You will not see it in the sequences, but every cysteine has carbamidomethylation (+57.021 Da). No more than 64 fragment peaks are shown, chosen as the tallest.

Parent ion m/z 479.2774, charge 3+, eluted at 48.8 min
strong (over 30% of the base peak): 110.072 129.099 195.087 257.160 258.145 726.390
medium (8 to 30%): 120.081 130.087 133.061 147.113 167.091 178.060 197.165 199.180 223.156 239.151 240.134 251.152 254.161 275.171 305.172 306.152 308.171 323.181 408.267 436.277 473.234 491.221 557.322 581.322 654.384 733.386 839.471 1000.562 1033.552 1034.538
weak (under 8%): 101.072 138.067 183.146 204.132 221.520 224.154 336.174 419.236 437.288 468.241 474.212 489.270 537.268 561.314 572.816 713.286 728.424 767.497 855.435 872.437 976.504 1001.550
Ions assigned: nothing assigned
Rank 1: unknown
Observed mass: 1434.810 Da

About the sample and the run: Species in the dataset: Streptococcus pneumoniae TIGR4 and Streptococcus pneumoniae D39. Experimental condition: strain: D39; genotype: wild type; material: cell lysate; extract: size-exclusion fractions 4-5, >10 kDa, SDS-PAGE band. The protein sample was treated with trypsin for digestion. The spectra were recorded on Q Exactive HF.